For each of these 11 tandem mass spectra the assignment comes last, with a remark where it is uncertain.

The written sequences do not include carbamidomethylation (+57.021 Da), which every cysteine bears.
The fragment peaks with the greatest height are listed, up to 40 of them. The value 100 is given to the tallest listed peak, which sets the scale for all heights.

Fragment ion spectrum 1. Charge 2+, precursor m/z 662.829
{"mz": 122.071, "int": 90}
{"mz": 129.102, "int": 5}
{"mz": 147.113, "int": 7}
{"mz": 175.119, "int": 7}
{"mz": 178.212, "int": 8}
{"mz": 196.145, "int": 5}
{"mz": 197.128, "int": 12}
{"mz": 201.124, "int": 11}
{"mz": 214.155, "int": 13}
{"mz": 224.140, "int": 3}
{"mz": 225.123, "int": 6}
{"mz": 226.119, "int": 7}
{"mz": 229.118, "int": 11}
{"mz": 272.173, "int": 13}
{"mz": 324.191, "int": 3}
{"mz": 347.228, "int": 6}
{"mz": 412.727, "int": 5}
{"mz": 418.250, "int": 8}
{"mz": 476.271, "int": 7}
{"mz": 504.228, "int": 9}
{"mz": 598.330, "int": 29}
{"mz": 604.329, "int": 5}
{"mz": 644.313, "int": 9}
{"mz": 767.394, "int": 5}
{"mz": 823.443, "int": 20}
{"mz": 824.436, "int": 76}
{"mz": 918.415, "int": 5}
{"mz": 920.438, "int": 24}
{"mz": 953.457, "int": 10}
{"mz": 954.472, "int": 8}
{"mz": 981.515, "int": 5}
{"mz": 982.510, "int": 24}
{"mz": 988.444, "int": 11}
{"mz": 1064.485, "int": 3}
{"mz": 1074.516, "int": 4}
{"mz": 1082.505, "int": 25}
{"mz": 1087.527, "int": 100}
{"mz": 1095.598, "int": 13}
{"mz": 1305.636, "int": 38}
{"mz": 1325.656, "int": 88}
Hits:
- QLEEGYQESLK isolated at M+1 [0.90]
Protein match: LOW QUALITY PROTEIN: zinc finger protein 800-like (LOC113506418, A0A7E5WXN9); Position in protein: 126-136; Organism: Trichoplusia ni
Fragment ions:
| m/z | ion |
|---|---|
| 129.102 | y1-H2O |
| 147.113 | y1 |
| 214.155 | a2 |
| 224.140 | b2-H2O |
| 225.123 | b2-NH3 |
| 347.228 | y3 |
| 476.271 | y4 |
| 604.329 | y5 |
| 767.394 | y6 |
| 953.457 | y8 |
| 1064.485 | y9-H2O |
| 1082.505 | y9 |

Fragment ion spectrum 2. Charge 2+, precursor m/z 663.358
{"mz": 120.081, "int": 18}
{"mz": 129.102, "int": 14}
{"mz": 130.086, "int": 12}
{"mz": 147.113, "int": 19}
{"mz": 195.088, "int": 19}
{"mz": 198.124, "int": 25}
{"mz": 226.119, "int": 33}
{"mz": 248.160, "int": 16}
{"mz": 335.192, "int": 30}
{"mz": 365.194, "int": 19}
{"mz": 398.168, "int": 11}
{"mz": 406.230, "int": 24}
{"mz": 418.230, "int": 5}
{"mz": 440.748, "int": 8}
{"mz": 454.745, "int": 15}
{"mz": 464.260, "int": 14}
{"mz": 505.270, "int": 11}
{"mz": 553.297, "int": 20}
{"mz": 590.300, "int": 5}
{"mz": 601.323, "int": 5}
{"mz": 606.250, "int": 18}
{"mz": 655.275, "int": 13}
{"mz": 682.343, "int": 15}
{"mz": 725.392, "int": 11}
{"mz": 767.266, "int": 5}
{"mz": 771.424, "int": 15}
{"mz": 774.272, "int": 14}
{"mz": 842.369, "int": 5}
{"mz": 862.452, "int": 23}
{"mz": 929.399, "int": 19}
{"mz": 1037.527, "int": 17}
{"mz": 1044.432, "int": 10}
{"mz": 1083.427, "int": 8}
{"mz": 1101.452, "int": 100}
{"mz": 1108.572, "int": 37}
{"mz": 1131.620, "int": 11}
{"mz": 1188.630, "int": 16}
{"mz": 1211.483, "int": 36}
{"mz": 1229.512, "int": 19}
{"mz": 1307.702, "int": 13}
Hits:
- HGGLVHGLHEAAK [0.99]
Fragment ions:
| m/z | ion |
|---|---|
| 129.102 | y1-H2O |
| 130.086 | y1-NH3 |
| 147.113 | y1 |
| 195.088 | b2 |
| 365.194 | b4 |
| 418.230 | y4 |
| 454.745 | b9++ |
| 464.260 | b5 |
| 590.300 | b12++ |
| 601.323 | b6 |
| 725.392 | y7 |
| 771.424 | b8 |
| 862.452 | y8 |
| 1037.527 | b10 |
| 1108.572 | b11 |
| 1131.620 | y11 |

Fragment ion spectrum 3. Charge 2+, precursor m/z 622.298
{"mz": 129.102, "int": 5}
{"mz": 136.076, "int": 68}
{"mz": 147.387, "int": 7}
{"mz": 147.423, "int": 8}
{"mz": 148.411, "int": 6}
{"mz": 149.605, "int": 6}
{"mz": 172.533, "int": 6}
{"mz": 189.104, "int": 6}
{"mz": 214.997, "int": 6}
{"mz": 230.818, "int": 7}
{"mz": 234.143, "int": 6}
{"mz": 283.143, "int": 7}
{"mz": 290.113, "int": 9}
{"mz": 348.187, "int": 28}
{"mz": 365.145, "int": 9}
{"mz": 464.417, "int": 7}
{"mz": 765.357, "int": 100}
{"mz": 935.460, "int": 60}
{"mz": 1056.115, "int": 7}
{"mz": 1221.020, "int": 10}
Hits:
- GSYGLGCSINSK isolated at M+1 [0.85]
Fragment ions:
| m/z | ion |
|---|---|
| 129.102 | y1-H2O |
| 136.076 | imm. Y |
| 234.143 | y2 |
| 290.113 | b3-H2O |
| 348.187 | y3 |
| 365.145 | b4 |
| 765.357 | y7 |
| 935.460 | y9 |

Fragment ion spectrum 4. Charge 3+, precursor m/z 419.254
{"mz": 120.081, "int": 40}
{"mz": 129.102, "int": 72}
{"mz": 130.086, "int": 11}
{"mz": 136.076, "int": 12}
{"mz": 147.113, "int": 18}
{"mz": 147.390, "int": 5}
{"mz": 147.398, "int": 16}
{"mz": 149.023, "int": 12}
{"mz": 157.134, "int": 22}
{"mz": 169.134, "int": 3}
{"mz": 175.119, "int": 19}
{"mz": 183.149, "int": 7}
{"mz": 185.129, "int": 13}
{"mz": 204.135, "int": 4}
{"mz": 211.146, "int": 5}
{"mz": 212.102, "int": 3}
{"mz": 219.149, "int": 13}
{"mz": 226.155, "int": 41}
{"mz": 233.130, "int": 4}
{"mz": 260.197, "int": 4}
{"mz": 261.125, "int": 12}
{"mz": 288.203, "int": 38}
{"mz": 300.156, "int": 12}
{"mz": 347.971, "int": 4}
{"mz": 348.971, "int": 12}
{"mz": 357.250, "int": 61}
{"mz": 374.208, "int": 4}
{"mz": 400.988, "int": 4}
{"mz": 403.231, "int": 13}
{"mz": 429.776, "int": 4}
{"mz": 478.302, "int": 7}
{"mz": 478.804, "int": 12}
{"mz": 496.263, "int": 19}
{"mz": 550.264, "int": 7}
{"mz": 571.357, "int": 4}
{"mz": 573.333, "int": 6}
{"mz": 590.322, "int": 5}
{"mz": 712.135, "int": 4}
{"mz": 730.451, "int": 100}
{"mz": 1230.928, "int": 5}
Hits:
- LADPKPYIPLK isolated at M+1 [0.99]
Protein match: PAX-interacting protein 1 (LOC113493606, A0A7E5VGV8); Position in protein: 92-102; Organism: Trichoplusia ni
Fragment ions:
| m/z | ion |
|---|---|
| 129.102 | y1-H2O |
| 130.086 | y1-NH3 |
| 136.076 | imm. Y |
| 147.113 | y1 |
| 157.134 | a2 |
| 183.149 | int(IP-CO) |
| 185.129 | b2 |
| 211.146 | int(IP) |
| 226.155 | int(PK) |
| 233.130 | int(PY-CO) |
| 260.197 | y2 |
| 261.125 | int(PY) |
| 300.156 | b3 |
| 357.250 | y3 |
| 374.208 | int(PYI) |
| 429.776 | y7++ |
| 478.302 | y8++ |
| 478.804 | y8++ iso1 |
| 730.451 | y6 |

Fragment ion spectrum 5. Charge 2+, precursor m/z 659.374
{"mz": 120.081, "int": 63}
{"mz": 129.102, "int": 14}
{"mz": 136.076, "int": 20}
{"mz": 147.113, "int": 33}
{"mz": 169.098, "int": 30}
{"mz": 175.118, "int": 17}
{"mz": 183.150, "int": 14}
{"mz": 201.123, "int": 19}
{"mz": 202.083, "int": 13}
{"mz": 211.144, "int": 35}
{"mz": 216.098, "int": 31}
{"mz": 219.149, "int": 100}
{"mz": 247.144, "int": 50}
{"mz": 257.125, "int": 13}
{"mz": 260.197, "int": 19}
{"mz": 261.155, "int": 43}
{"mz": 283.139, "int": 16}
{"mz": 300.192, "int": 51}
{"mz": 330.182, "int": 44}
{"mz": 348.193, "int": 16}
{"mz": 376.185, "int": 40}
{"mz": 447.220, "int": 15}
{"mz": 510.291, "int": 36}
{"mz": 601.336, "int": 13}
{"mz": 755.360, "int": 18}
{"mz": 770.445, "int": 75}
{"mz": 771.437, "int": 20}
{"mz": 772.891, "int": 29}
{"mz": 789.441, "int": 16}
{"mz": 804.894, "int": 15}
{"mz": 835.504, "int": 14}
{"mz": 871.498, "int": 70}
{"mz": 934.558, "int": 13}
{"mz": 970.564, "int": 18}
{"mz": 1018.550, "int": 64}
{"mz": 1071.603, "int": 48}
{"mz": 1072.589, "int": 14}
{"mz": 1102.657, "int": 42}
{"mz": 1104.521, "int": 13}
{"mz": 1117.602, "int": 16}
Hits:
- VFTVTPLLAN[+0.9840]NK [0.90]
- VFTVTPLLANN[+0.9840]K [0.05]
The peaks do not settle the modification site.
Fragment ions (first sequence):
| m/z | ion |
|---|---|
| 120.081 | imm. F |
| 129.102 | y1-H2O |
| 147.113 | y1 |
| 183.150 | int(PL-CO) |
| 201.123 | int(TV) |
| 211.144 | int(PL) |
| 219.149 | a2 |
| 247.144 | b2 |
| 261.155 | y2 |
| 330.182 | b3-H2O |
| 348.193 | b3 |
| 376.185 | y3 |
| 447.220 | y4 |
| 510.291 | int(PLLAN[+0.9840]) |
| 601.336 | y11-NH3++ |
| 770.445 | y7 |
| 871.498 | y8 |
| 970.564 | y9 |
| 1071.603 | y10 |

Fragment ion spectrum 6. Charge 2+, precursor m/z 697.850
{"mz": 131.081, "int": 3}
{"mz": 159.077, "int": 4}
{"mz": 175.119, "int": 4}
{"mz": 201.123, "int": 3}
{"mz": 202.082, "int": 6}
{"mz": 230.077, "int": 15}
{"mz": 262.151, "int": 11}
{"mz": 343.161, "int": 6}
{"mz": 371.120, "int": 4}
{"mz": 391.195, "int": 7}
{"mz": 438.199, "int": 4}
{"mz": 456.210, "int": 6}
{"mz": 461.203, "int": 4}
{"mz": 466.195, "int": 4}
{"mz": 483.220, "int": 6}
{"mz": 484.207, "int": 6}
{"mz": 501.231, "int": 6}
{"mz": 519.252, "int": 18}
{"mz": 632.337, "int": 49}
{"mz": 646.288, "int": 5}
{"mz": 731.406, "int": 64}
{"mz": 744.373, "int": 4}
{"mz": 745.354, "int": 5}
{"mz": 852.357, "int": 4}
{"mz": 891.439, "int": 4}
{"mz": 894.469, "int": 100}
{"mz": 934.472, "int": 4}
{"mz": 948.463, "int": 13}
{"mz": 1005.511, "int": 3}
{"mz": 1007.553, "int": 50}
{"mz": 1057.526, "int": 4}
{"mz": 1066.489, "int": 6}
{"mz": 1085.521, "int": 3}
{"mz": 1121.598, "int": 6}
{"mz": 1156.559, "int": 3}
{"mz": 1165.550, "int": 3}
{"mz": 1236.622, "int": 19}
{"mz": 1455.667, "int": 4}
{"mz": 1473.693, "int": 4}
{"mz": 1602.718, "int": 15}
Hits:
- GTN[+0.9840]NLYVLQESR [0.98]
Protein match: Isoleucine--tRNA ligase, cytoplasmic (LOC113503469, A0A7E5WKN8); Position in protein: 252-263; Organism: Trichoplusia ni
Fragment ions:
| m/z | ion |
|---|---|
| 131.081 | a2 |
| 159.077 | b2 |
| 175.119 | y1 |
| 202.082 | int(N[+0.9840]N-CO) |
| 230.077 | int(N[+0.9840]N) |
| 262.151 | y2 |
| 343.161 | int(N[+0.9840]NL) |
| 371.120 | b4-NH3 |
| 391.195 | y3 |
| 483.220 | b5-H2O |
| 484.207 | b5-NH3 |
| 501.231 | b5 |
| 519.252 | y4 |
| 632.337 | y5 |
| 646.288 | b6-H2O |
| 731.406 | y6 |
| 745.354 | b7-H2O |
| 894.469 | y7 |
| 1007.553 | y8 |
| 1121.598 | y9 |
| 1236.622 | y10 |

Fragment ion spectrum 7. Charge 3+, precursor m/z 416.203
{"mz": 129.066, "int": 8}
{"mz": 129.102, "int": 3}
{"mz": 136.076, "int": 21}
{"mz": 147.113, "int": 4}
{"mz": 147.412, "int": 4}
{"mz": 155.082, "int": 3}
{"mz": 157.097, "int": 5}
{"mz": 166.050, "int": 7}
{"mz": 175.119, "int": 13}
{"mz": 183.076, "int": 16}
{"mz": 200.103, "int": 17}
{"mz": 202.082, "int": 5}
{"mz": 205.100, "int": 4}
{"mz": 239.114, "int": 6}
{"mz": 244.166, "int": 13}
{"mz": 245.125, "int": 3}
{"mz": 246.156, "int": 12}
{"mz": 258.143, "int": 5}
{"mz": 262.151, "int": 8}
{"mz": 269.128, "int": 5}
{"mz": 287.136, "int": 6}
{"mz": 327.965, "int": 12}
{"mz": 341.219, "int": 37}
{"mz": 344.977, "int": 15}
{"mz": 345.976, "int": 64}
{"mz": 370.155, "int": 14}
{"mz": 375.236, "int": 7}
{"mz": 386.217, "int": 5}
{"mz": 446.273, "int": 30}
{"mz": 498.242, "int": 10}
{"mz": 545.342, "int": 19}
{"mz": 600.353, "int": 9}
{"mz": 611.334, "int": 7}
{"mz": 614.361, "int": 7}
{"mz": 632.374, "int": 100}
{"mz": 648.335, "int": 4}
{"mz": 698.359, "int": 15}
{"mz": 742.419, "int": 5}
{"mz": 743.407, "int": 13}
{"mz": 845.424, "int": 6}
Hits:
- GAASNFSIHDAR isolated at M+1 [0.85]
Protein match: Hemolin (LOC113500009, A0A7E5W7H7); Position in protein: 1399-1410; Organism: Trichoplusia ni
Fragment ions:
| m/z | ion |
|---|---|
| 129.066 | b2 |
| 175.119 | y1 |
| 200.103 | b3 |
| 246.156 | y2 |
| 269.128 | b4-H2O |
| 287.136 | b4 |
| 498.242 | y4 |
| 698.359 | y6 |
| 845.424 | y7 |

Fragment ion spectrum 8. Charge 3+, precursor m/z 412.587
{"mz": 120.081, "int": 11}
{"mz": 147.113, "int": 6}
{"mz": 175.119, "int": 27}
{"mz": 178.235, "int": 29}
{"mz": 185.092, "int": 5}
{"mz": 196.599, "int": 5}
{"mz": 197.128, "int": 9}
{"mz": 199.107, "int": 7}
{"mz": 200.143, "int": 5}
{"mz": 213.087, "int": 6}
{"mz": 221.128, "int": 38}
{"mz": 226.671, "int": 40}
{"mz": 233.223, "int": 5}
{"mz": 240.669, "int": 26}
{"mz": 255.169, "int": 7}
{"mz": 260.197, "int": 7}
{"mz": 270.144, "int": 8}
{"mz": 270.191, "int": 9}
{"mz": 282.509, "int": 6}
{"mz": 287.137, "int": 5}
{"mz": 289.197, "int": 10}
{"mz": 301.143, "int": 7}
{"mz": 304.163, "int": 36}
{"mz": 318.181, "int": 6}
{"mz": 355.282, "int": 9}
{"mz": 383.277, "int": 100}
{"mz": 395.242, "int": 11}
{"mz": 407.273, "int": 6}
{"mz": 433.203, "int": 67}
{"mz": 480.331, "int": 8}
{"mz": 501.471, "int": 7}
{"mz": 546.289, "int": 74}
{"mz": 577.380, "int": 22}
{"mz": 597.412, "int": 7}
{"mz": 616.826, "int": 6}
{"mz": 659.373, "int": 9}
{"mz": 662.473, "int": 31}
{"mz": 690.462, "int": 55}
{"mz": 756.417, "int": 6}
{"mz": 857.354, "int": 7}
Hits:
- IRLPPLIEER [0.99]
Fragment ions:
| m/z | ion |
|---|---|
| 175.119 | y1 |
| 240.669 | b4++ |
| 270.191 | b2 |
| 287.137 | y2-NH3 |
| 289.197 | b5++ |
| 304.163 | y2 |
| 355.282 | a3 |
| 383.277 | b3 |
| 433.203 | y3 |
| 480.331 | b4 |
| 546.289 | y4 |
| 577.380 | b5 |
| 659.373 | y5 |
| 662.473 | a6 |
| 690.462 | b6 |
| 756.417 | y6 |

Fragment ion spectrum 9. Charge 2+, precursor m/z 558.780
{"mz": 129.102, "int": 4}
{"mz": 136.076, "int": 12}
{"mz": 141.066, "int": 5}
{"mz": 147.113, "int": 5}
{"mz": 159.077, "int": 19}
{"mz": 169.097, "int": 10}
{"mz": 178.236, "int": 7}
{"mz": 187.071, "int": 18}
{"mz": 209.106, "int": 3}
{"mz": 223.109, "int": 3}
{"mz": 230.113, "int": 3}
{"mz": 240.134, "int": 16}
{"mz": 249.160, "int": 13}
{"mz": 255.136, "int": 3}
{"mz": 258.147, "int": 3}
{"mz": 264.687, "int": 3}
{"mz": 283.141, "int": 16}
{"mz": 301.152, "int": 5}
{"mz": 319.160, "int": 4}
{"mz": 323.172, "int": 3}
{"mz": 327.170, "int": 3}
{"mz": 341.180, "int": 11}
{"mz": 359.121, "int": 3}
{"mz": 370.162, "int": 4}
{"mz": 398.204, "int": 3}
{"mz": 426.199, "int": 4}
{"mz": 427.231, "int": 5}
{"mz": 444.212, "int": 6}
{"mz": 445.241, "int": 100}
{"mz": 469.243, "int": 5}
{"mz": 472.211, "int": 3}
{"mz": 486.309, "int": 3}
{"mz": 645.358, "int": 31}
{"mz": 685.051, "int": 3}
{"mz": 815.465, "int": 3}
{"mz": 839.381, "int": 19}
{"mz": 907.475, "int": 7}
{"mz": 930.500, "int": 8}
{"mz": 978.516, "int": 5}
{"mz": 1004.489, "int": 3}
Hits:
- GEDGISIP[+15.9949]GQK [0.75]
Fragment ions:
| m/z | ion |
|---|---|
| 129.102 | y1-H2O |
| 147.113 | y1 |
| 159.077 | a2 |
| 187.071 | b2 |
| 258.147 | y2-NH3 |
| 359.121 | b4 |
| 427.231 | y4-H2O |
| 444.212 | a5 |
| 445.241 | y4 |
| 472.211 | b5 |
| 645.358 | y6 |
| 815.465 | y8 |
| 930.500 | y9 |

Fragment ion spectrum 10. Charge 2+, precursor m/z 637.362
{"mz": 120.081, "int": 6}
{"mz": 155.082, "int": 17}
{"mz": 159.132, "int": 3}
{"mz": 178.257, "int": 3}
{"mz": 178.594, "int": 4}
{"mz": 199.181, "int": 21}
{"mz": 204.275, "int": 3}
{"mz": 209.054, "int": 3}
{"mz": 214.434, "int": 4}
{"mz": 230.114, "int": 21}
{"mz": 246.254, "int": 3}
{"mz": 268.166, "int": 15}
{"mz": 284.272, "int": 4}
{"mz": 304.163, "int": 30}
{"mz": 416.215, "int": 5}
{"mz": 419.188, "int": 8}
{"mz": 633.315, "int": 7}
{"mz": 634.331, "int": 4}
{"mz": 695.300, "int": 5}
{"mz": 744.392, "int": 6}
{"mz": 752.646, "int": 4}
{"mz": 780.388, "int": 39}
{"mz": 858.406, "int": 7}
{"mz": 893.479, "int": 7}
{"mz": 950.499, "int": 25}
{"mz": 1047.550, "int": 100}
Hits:
- LIPGLFTIN[+0.9840]ER [0.99]
Fragment ions:
| m/z | ion |
|---|---|
| 120.081 | imm. F |
| 155.082 | int(PG) |
| 199.181 | a2 |
| 268.166 | int(IPG) |
| 304.163 | y2 |
| 419.188 | y3 |
| 633.315 | y5 |
| 780.388 | y6 |
| 893.479 | y7 |
| 950.499 | y8 |
| 1047.550 | y9 |

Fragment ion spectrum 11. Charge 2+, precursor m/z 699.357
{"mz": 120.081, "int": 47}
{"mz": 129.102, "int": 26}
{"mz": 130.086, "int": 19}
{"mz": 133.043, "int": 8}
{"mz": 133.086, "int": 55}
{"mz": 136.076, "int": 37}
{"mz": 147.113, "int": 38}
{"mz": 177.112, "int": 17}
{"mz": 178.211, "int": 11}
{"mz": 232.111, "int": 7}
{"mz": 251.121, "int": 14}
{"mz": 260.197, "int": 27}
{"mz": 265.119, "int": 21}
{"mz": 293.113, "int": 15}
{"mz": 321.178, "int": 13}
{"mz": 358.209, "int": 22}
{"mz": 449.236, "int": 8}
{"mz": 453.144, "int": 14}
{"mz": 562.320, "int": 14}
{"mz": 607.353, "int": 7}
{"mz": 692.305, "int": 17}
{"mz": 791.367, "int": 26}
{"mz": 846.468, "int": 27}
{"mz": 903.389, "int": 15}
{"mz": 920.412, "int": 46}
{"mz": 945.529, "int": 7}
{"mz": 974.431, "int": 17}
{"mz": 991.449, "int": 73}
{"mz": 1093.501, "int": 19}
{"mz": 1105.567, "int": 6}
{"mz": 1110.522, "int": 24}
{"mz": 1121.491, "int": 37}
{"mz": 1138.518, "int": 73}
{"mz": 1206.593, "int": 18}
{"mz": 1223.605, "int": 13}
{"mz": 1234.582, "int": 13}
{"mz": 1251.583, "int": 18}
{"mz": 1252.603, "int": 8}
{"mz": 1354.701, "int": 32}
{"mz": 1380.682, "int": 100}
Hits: no peptide assigned

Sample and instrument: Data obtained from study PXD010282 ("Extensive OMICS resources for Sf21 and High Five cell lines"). Species listed for the study: Spodoptera frugiperda and Trichoplusia ni. Proteins were cut into peptides with trypsin. Fragment m/z values are singly charged equivalents where a charge could be assigned, and as recorded otherwise.